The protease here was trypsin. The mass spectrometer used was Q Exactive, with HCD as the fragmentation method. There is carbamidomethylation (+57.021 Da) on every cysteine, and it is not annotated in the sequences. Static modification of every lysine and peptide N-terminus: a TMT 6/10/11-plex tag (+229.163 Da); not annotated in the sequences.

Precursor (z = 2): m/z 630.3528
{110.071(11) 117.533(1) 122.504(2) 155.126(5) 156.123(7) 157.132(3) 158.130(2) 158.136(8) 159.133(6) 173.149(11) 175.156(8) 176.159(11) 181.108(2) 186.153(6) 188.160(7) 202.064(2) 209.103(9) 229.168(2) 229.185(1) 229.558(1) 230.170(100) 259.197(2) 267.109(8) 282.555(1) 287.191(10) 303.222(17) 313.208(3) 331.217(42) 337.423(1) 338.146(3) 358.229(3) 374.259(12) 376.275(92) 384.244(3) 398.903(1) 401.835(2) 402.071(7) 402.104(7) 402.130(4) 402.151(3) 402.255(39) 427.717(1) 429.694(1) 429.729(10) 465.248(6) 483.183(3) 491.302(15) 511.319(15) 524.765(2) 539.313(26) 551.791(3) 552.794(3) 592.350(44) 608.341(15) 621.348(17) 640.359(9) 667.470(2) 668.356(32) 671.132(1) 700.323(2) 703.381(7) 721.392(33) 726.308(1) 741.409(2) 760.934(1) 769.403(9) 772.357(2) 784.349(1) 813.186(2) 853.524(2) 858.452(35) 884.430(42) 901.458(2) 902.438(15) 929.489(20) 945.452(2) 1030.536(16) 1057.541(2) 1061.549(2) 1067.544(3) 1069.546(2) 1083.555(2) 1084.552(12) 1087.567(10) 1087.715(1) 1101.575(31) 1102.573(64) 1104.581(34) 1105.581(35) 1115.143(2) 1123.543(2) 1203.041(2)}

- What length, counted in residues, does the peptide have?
  It has 7 residues.

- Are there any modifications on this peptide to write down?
  No reportable modification.

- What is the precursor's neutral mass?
  Evaluating 2 × (m/z − 1.00728) gives 1258.691 Da.

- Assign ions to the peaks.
  376.275 is y1 +K; 491.302 is y2 +D; 592.350 is y3 +T; 721.392 is y4 +E; 858.452 is y5 +H; 429.729 is y5 2+; 929.489 is y6 +A; 465.248 is y6 2+; 331.217 is b1 +T; 402.255 is b2 +A; 539.313 is b3 +H; 668.356 is b4 +E; 769.403 is b5 +T; 884.430 is b6 +D; 703.381 is y4-H2O; 384.244 is b2-H2O; 303.222 is a1; 374.259 is a2; 511.319 is a3; 640.359 is a4; 741.409 is a5; 621.348 is precursor-H2O 2+; 181.108 is internal AH-CO; 209.103 is internal AH; 267.109 is internal HE; 338.146 is internal AHE; 483.183 is internal HETD; 110.071 is imm H; 230.170 is tag ion

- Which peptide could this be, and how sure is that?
  TAHETDK (near certain)

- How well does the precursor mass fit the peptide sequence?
  Theoretical m/z 630.3534; mass error -1.0 ppm.

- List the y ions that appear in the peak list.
  y1, y2, y3, y4, y5 and y6.